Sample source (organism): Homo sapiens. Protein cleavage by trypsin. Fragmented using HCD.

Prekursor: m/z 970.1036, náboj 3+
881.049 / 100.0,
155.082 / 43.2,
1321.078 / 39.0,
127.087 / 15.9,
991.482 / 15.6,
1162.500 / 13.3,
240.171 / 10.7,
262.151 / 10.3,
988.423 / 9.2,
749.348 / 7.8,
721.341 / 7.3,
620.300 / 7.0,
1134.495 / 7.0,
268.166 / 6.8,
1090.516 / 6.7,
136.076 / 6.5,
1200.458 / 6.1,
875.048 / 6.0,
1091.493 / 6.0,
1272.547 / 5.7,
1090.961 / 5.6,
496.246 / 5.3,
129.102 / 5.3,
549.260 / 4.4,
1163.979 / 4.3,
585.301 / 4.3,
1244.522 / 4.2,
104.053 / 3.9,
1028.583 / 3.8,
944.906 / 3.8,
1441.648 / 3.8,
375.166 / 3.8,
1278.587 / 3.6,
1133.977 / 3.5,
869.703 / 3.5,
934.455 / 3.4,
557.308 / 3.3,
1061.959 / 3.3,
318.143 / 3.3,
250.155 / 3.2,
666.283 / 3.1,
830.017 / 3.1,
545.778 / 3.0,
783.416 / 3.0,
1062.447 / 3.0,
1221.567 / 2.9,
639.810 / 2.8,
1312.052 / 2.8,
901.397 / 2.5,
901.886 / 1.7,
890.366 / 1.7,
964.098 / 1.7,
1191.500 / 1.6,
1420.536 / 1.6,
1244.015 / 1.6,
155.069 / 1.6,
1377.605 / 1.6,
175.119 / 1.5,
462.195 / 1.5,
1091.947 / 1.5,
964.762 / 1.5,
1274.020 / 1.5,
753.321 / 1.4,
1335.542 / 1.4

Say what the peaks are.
{"y1": 175.119, "y2": 262.151, "y5": 549.260, "y6": 620.300, "y7": 749.348, "y9": 934.455, "y10": 991.482, "y10++": 496.246, "y11++": 545.778, "y13": 1278.587, "y13++": 639.810, "y14": 1441.648, "y14++": 721.341, "y18++": 901.397, "y19++": 944.906, "y20++": 988.423, "y21++": 1061.959, "y23++": 1133.977, "y24++": 1162.500, "y25++": 1244.015, "y26++": 1272.547, "y27++": 1321.078, "y27+++": 881.049, "y28++": 1377.605, "b2": 155.082, "b3": 268.166, "b6": 585.301, "b14": 1221.567, "y27-H2O++": 1312.052, "b3-H2O": 250.155, "a2": 127.087, "a3": 240.171, "a6": 557.308, "precursor-H2O+++": 964.098, "internal-PGY": 318.143, "internal-PGYG": 375.166, "internal-PGYGS": 462.195, "immonium M": 104.053, "immonium Y": 136.076, "y25++ isotope": 1244.522}

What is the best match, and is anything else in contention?
GPIPGYGSGFSSGGMDYGMVGGKEAGTESR
Confidence in the match: confident